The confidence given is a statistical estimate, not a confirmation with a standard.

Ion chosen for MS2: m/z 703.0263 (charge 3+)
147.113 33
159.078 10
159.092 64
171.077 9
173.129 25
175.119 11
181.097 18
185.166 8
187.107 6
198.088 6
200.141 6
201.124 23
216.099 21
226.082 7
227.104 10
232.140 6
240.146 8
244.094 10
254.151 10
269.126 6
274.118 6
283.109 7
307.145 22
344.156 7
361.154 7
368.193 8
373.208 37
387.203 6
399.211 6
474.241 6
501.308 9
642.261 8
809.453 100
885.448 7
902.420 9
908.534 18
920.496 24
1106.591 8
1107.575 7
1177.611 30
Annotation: 147.113 y1, 373.208 y3, 187.107 y3²⁺, 501.308 y4, 920.496 y7, 1177.611 y9, 159.078 b2, 344.156 b4, 269.126 b3-H2O, 361.154 internal SSW, 387.203 internal SWL, 159.092 imm W
Possible sequences:
1) ASQGISSWLAWYQQKPEK - very likely
Modified residues: none
Chemical formula: C97H143N25O28
Calculated mass: 2106.0534 Da
Mass error: +1.7 ppm
Matched intensity: 38%
Backbone bonds with an ion: 7 of 17
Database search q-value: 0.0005
From protein: Immunoglobulin kappa variable 1D-16 (IGKV1D-16, P01601)
Protein's organism: Homo sapiens
Observed mass: 2106.057 Da

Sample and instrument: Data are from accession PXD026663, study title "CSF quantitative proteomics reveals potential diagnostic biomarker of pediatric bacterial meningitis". Organism of origin: Homo sapiens. Recorded for this sample: material: cerebrospinal fluid. Cleavage enzyme: trypsin. The mass spectrometer was Q Exactive. These are deconvoluted peaks, so an ion of higher charge, the precursor included, can appear at its 1+ m/z.